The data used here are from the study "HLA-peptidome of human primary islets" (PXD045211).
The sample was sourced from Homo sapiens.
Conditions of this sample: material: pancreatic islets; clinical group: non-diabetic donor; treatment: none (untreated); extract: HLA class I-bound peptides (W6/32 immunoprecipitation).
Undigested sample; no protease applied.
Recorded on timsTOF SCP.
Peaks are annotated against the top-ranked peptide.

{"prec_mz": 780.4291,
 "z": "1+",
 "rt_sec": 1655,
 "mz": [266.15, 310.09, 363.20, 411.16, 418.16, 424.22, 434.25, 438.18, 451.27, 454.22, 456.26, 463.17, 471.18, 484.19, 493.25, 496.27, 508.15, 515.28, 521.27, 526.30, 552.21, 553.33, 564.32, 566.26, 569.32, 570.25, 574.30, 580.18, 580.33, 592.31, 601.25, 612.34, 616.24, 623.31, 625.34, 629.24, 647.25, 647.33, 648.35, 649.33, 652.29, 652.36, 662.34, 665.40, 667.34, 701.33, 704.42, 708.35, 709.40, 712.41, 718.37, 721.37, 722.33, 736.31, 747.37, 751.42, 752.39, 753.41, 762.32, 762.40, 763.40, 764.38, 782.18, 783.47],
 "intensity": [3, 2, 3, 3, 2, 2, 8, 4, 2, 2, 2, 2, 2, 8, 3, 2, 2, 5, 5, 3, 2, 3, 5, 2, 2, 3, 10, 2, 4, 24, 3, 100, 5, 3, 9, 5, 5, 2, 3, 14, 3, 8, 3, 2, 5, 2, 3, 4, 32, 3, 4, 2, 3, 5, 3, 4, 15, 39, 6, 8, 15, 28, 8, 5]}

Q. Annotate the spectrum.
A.
* 515.28 = y6
* 612.34 = y7
* 709.40 = y8
* 266.15 = b3
* 363.20 = b4
* 434.25 = b5
* 521.27 = b6
* 592.31 = b7
* 649.33 = b8
* 574.30 = b7-18
* 564.32 = a7
* 762.40 = parent-18
* 763.40 = parent-17
* 424.22 = internal PPASA

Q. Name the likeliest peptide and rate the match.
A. APPPASAGL 0.99

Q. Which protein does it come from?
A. Negative regulator of P-body association (NBDY, A0A0U1RRE5), residues 51 to 59.

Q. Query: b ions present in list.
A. b3, b4, b5, b6, b7 and b8.

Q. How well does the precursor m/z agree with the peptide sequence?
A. Calculated m/z: 780.4250; error: +5.2 ppm.

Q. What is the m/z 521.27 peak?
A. You are looking at b6 at m/z 521.27, which corresponds to the first 6 residues (APPPAS), charge 1+.